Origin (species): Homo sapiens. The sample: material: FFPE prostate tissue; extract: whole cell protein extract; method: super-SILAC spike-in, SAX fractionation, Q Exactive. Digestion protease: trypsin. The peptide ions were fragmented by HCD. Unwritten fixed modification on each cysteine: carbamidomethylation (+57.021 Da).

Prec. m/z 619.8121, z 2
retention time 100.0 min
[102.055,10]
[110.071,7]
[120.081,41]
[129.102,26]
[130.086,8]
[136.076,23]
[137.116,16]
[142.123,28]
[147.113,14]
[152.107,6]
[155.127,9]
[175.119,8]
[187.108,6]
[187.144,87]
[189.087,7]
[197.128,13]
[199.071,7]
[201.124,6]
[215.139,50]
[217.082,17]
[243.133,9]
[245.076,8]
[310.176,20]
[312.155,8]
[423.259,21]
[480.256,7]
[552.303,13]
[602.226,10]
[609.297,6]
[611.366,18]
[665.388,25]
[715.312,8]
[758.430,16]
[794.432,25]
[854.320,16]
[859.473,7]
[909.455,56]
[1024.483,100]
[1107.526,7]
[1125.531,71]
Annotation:
1024.483	y8
187.144	a2
1125.531	y9
909.455	y7
215.139	b2
129.102	y1-18
665.388	y5
794.432	y6
136.076	Y immonium
423.259	y3
310.176	y2
217.082	TD internal
147.113	y1
552.303	y4
197.128	b2-18
102.055	E immonium
243.133	EL internal
130.086	y1-17
245.076	N(+0.98)E internal
312.155	b3-18
1107.526	y9-18
199.071	TD-18 internal
189.087	TD-28 internal
Top hit: ITDN(+0.98)ELELYK (prob. 99%)
Calculated monoisotopic mass: 1237.6078 Da | Error: +1.5 ppm | Protein match: Solute carrier family 12 member 2 (SLC12A2, P55011) | Protein's organism: Homo sapiens | Order taken from the database: none